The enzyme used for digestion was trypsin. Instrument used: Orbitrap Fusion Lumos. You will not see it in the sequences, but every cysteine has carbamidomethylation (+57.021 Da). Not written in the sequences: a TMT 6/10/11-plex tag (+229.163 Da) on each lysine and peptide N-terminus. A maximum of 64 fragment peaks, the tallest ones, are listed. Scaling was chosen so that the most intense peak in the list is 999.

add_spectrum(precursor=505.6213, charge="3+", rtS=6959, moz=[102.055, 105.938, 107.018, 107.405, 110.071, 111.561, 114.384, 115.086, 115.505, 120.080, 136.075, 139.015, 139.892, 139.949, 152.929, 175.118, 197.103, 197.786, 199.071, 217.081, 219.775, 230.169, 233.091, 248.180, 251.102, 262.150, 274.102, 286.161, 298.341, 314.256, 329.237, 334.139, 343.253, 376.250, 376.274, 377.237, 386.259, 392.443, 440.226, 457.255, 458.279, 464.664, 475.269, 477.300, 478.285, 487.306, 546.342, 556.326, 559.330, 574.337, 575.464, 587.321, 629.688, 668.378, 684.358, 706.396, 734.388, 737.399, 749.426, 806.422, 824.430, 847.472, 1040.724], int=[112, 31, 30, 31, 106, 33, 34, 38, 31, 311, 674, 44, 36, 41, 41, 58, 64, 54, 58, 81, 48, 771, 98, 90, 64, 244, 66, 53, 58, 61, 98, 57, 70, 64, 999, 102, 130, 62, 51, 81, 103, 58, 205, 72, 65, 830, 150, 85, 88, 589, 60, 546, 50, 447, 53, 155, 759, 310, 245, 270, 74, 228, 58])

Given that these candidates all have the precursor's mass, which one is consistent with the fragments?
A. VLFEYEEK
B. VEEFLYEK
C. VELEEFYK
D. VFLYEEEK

Which one? B, VEEFLYEK. Matches among the b and y ions: 2 for A, 7 for B, 3 for C and 2 for D.

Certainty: confident, 98%
Peak assignments: y1 = 376.274, y3 = 668.378, b1 = 329.237, b2 = 458.279, b3 = 587.321, b4 = 734.388, b5 = 847.472, y2-18 = 487.306, a3 = 559.330, a4 = 706.396, E immonium = 102.055, F immonium = 120.080, Y immonium = 136.075, cleaved tag = 230.169